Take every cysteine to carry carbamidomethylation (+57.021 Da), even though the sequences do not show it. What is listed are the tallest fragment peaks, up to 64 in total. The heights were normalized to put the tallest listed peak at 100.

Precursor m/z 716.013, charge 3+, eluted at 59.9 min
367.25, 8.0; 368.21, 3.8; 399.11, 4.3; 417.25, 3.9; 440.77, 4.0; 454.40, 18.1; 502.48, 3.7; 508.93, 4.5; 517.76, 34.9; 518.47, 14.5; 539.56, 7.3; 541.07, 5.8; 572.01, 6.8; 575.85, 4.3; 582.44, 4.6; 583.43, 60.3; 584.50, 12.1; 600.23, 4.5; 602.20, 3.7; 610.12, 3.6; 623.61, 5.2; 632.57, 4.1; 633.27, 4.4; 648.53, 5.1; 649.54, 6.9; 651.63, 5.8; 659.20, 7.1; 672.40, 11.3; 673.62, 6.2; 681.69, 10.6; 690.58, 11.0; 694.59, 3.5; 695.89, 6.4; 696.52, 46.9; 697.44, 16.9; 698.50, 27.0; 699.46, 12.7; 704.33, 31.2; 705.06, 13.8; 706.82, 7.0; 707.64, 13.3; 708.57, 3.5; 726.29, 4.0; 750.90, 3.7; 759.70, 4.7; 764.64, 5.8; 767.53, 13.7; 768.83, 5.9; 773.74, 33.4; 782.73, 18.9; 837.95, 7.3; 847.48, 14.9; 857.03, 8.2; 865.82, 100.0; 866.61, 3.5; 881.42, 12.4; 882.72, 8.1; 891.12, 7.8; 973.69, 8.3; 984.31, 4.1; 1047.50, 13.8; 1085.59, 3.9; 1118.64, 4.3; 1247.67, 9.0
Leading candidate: EATDPR[+6.0201]PYEAENAIESWR[+6.0201] (almost certain)
Modified residues: a heavy SILAC label on R6 and a heavy SILAC label on R18; Bonds covered: 7 of 17; Source protein: F-actin-capping protein subunit alpha-2 (Capza2, P47754); Taxon: Mus musculus; Observed mass: 2145.017 Da
Interpreted peaks:
367.25, 8.0 y2; 368.21, 3.8 n/a; 399.11, 4.3 n/a; 417.25, 3.9 b4; 440.77, 4.0 n/a; 454.40, 18.1 y3; 502.48, 3.7 n/a; 508.93, 4.5 n/a; 517.76, 34.9 n/a; 518.47, 14.5 n/a; 539.56, 7.3 n/a; 541.07, 5.8 n/a; 572.01, 6.8 n/a; 575.85, 4.3 n/a; 582.44, 4.6 n/a; 583.43, 60.3 y4; 584.50, 12.1 y4 isotope; 600.23, 4.5 n/a; 602.20, 3.7 n/a; 610.12, 3.6 n/a; 623.61, 5.2 n/a; 632.57, 4.1 n/a; 633.27, 4.4 n/a; 648.53, 5.1 n/a; 649.54, 6.9 n/a; 651.63, 5.8 n/a; 659.20, 7.1 n/a; 672.40, 11.3 n/a; 673.62, 6.2 n/a; 681.69, 10.6 b12-H2O++; 690.58, 11.0 b12++; 694.59, 3.5 n/a; 695.89, 6.4 n/a; 696.52, 46.9 y5; 697.44, 16.9 y5 isotope; 698.50, 27.0 n/a; 699.46, 12.7 n/a; 704.33, 31.2 n/a; 705.06, 13.8 n/a; 706.82, 7.0 n/a; 707.64, 13.3 n/a; 708.57, 3.5 n/a; 726.29, 4.0 n/a; 750.90, 3.7 n/a; 759.70, 4.7 n/a; 764.64, 5.8 n/a; 767.53, 13.7 y6; 768.83, 5.9 n/a; 773.74, 33.4 n/a; 782.73, 18.9 b14++; 837.95, 7.3 n/a; 847.48, 14.9 n/a; 857.03, 8.2 n/a; 865.82, 100.0 y14++; 866.61, 3.5 n/a; 881.42, 12.4 n/a; 882.72, 8.1 n/a; 891.12, 7.8 n/a; 973.69, 8.3 y16++; 984.31, 4.1 n/a; 1047.50, 13.8 n/a; 1085.59, 3.9 n/a; 1118.64, 4.3 b10-H2O; 1247.67, 9.0 b11-H2O

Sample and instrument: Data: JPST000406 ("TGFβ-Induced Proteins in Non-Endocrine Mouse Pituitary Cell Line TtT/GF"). The sample was prepared from Mus musculus. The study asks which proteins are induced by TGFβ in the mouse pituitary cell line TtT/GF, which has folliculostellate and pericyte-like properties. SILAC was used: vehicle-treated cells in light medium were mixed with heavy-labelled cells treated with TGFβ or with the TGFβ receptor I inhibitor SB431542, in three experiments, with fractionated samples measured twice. Conditions of this sample: strain: TtT/GF; material: cultured cells; silac mix: vehicle (light) and SB431542 TGFβ receptor I inhibitor (heavy); fraction: fraction 3. Enzymatic digestion was performed using trypsin. The peptides were measured on LTQ Orbitrap. Fragments were measured at unit resolution, so match them within 0.5 m/z.